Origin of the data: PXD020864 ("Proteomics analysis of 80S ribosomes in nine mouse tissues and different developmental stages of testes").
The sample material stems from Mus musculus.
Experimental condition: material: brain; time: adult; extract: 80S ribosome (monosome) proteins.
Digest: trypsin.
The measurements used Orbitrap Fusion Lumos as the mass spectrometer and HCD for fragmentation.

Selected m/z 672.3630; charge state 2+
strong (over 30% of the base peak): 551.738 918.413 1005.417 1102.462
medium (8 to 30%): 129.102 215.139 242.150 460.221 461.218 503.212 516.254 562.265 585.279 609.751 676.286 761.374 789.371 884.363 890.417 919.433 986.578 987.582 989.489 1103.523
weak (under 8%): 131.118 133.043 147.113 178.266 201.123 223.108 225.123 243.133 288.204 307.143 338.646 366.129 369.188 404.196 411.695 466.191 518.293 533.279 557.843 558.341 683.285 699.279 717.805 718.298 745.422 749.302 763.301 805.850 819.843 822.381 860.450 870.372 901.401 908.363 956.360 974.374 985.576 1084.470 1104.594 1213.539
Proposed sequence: LQLEDQVTELR
Chance of being right: 90%
Mods: none | Molecular formula: C57H98N16O21 | Error: +1.6 ppm | Matched intensity: 6% | Cleavages seen: 6 of 10 | Protein's organism: Mus musculus | Neutral mass: 1342.711 Da | Order not shown by the fragments: L1-Q2, Q6-V7, T8-E9, L10-R11
Fragment ions:
225.123  b2-NH3
242.150  b2
288.204  y2
518.293  y4
745.422  y6
860.450  y7
989.489  y8